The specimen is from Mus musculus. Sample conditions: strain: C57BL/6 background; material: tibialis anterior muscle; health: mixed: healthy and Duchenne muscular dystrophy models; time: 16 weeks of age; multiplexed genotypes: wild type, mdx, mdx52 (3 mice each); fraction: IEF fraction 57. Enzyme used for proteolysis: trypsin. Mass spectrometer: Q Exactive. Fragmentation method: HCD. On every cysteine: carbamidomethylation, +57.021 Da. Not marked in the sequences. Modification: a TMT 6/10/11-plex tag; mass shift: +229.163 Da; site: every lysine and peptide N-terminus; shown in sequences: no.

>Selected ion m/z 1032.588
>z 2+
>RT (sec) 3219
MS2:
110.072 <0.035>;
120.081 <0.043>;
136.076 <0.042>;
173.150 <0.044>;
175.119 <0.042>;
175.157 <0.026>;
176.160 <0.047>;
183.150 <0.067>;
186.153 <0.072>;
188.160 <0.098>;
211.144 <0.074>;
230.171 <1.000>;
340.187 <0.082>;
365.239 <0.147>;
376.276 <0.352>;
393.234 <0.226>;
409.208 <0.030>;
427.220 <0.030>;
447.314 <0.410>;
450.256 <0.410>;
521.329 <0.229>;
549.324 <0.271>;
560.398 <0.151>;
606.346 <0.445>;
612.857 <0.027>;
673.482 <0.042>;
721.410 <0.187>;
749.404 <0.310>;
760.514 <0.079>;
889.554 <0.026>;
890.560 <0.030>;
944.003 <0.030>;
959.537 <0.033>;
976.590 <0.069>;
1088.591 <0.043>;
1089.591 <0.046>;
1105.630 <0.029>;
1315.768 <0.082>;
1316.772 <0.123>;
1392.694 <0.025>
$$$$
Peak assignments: 376.276 (y1) | 447.314 (y2) | 560.398 (y3) | 673.482 (y4) | 760.514 (y5) | 889.554 (y6) | 976.590 (y7) | 1105.630 (y8) | 1315.768 (y10) | 393.234 (b1) | 450.256 (b2) | 549.324 (b3) | 606.346 (b4) | 749.404 (b5) | 959.537 (b7) | 1088.591 (b8) | 721.410 (y11-NH3^2) | 365.239 (a1) | 521.329 (a3) | 183.150 (internal PL-CO) | 211.144 (internal PL) | 340.187 (internal PLE) | 427.220 (internal PLES) | 136.076 (immonium Y) | 230.171 (tag ion) | 890.560 (y6 M+1) | 1089.591 (b8 M+1) | 1316.772 (y10 M+1)
Leading candidate: YGVGE[Methyl]PLESESLIAK
Chance of being right: 90%
Modifications: methylation on E5; Formula: C88[13C]8H156N18[15N]2O29; Calculated mass: 2063.1556 Da; Backbone bonds with an ion: 13 of 14; Taxon: Mus musculus